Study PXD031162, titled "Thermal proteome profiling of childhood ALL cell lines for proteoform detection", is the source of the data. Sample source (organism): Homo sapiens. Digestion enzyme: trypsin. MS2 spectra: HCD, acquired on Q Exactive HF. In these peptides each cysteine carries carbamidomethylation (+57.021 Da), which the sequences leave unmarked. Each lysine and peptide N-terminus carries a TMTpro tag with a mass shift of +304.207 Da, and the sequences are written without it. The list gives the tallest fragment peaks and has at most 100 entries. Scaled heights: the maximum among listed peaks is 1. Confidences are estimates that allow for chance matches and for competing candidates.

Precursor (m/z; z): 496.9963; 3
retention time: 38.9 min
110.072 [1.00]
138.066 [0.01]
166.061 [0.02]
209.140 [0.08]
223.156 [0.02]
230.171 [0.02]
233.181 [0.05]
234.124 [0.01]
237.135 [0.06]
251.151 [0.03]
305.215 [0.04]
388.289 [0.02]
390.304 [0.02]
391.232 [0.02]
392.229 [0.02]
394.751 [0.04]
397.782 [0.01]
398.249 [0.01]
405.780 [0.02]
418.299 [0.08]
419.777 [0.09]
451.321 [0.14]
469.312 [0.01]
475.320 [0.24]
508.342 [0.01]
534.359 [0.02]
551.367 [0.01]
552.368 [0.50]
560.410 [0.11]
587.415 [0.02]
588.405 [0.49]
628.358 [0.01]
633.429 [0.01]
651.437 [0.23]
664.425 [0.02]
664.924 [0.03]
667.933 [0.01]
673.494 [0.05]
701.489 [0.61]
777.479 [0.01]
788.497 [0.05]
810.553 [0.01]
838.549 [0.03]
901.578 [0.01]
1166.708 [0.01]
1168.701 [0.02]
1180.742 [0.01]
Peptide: LGILHVTK
Confidence: 0.99
Molecular formula: C57[13C]14H123N13[15N]4O16
Source protein: Nuclear factor NF-kappa-B p105 subunit (NFKB1, P19838)
Position in protein: 139-146
Organism: Homo sapiens
Observed mass: 1487.967 Da
Termini: one end was not made by the enzyme
Ions assigned: 110.07: Imm-H | 209.14: internal HV-CO | 223.16: internal LH-CO | 237.14: internal HV | 251.15: internal LH | 305.22: intact tag | 390.30: a1 | 394.75: y4^2+ | 418.30: b1 | 419.78: b5^2+ | 451.32: y1 | 469.31: b6^2+ | 475.32: b2 | 534.36: y2-H2O | 552.37: y2 | 560.41: a3 | 588.41: b3 | 633.43: y3-H2O | 651.44: y3 | 673.49: a4 | 701.49: b4 | 788.50: y4 | 810.55: a5 | 838.55: b5 | 901.58: y5